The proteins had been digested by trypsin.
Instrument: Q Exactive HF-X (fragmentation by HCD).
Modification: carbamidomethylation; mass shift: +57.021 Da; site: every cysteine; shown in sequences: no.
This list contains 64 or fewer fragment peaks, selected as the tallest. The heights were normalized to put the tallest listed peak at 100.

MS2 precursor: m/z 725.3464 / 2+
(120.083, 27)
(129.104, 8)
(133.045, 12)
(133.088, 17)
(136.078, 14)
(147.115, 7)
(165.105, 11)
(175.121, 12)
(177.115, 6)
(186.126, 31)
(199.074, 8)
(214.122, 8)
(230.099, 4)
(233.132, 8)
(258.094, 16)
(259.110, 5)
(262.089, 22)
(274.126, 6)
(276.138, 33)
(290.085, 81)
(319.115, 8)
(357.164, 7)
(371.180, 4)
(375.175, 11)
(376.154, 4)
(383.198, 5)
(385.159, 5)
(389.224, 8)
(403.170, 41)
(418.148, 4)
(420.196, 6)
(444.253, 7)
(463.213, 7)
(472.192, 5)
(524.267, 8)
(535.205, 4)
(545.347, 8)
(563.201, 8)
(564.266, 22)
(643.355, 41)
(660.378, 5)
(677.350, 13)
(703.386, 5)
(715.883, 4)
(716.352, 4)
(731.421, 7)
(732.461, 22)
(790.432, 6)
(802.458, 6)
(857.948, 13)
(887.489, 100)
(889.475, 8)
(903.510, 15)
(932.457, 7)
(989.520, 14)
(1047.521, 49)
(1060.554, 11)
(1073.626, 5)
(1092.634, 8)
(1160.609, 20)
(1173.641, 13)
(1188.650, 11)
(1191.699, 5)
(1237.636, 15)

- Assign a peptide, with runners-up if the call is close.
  {"CEICPLLTQCR": 0.99}

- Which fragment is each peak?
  [(133.05, "a1"), (175.12, "y1"), (230.10, "int CP-CO"), (258.09, "int CP"), (262.09, "a2"), (274.13, "int IC"), (290.09, "b2"), (371.18, "int ICP"), (375.18, "a3"), (385.16, "b3-H2O"), (403.17, "b3"), (444.25, "y7(2+)"), (463.21, "y3"), (524.27, "y8(2+)"), (535.21, "a4"), (563.20, "b4"), (564.27, "y4"), (677.35, "y5"), (790.43, "y6"), (887.49, "y7"), (1047.52, "y8"), (1160.61, "y9")]

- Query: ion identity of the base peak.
  The signal at m/z 887.489 corresponds to y7, namely the last 7 residues (PLLTQCR), charge 1+.

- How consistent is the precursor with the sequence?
  Taking 725.3360 as the calculated m/z, the error equals +14.4 ppm.

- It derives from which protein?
  Endonuclease III (nth, A0A2R8A118, Carnobacterium divergens), residues 196 to 206.